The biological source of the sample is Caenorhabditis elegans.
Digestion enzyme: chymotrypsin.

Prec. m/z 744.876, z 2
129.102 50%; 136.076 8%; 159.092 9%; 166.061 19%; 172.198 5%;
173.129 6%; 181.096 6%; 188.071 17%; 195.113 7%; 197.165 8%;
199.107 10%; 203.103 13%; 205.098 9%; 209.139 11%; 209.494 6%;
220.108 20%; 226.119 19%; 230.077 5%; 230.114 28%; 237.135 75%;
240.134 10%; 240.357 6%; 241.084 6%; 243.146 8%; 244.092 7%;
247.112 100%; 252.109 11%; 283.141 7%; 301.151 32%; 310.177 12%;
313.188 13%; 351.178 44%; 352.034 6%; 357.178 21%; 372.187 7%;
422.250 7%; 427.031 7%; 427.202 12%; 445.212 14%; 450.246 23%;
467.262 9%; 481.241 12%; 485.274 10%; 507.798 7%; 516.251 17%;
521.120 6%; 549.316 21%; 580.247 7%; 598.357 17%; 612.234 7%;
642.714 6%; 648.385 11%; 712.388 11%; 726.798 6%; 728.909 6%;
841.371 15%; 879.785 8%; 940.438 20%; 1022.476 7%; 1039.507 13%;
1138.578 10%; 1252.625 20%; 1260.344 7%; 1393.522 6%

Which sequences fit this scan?
VHNVVVSASDGNKY
ID confidence: 99%

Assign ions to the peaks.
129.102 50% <none>; 136.076 8% <immonium Y>; 159.092 9% <none>; 166.061 19% <none>; 172.198 5% <none>;
173.129 6% <none>; 181.096 6% <none>; 188.071 17% <none>; 195.113 7% <none>; 197.165 8% <none>;
199.107 10% <none>; 203.103 13% <none>; 205.098 9% <none>; 209.139 11% <a2+>; 209.494 6% <none>;
220.108 20% <none>; 226.119 19% <none>; 230.077 5% <none>; 230.114 28% <none>; 237.135 75% <b2+>;
240.134 10% <none>; 240.357 6% <none>; 241.084 6% <none>; 243.146 8% <none>; 244.092 7% <none>;
247.112 100% <none>; 252.109 11% <none>; 283.141 7% <none>; 301.151 32% <none>; 310.177 12% <y2+>;
313.188 13% <int. NVV>; 351.178 44% <b3+>; 352.034 6% <none>; 357.178 21% <none>; 372.187 7% <none>;
422.250 7% <a4+>; 427.031 7% <none>; 427.202 12% <none>; 445.212 14% <none>; 450.246 23% <b4+>;
467.262 9% <none>; 481.241 12% <y4+>; 485.274 10% <none>; 507.798 7% <none>; 516.251 17% <none>;
521.120 6% <none>; 549.316 21% <b5+>; 580.247 7% <none>; 598.357 17% <none>; 612.234 7% <none>;
642.714 6% <none>; 648.385 11% <b6+>; 712.388 11% <none>; 726.798 6% <none>; 728.909 6% <none>;
841.371 15% <y8+>; 879.785 8% <none>; 940.438 20% <y9+>; 1022.476 7% <y10-NH3+>; 1039.507 13% <y10+>;
1138.578 10% <y11+>; 1252.625 20% <y12+>; 1260.344 7% <none>; 1393.522 6% <none>

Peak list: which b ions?
b2, b3, b4, b5 and b6.

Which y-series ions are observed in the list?
y2, y4, y8, y9, y10, y11 and y12.